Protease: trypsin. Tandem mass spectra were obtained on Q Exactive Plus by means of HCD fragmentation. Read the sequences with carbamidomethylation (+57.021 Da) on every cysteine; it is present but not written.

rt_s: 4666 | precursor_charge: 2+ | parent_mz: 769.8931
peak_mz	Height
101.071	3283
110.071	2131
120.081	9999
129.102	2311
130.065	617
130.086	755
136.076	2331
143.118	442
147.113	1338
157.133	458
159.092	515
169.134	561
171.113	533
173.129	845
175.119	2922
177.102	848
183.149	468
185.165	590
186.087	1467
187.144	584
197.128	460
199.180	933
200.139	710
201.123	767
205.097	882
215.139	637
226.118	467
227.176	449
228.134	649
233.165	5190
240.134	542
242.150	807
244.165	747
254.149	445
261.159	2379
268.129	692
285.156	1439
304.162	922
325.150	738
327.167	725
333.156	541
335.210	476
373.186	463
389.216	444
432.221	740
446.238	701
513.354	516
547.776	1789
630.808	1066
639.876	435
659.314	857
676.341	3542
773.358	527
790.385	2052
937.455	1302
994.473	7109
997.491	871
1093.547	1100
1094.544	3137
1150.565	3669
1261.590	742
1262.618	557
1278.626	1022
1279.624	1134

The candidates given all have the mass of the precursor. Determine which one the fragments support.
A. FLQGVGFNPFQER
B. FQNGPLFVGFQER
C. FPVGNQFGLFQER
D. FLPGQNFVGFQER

It's A: FLQGVGFNPFQER. b and y ions matched to peaks: 13 for A, 3 for B, 4 for C and 5 for D.

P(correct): 99%
Peak annotations: 175.119 [y1], 304.162 [y2], 432.221 [y3], 676.341 [y5], 790.385 [y6], 937.455 [y7], 994.473 [y8], 1093.547 [y9], 1150.565 [y10], 1278.626 [y11], 261.159 [b2], 389.216 [b3], 446.238 [b4], 659.314 [y5-NH3], 773.358 [y6-NH3], 1261.590 [y11-NH3], 630.808 [y11-H2O++], 233.165 [a2], 177.102 [internal GF-CO], 186.087 [internal QG], 205.097 [internal GF], 242.150 [internal LQ], 285.156 [internal QGV], 373.186 [internal PFQ], 101.071 [imm(Q)], 120.081 [imm(F)], 1279.624 [y11 iso1]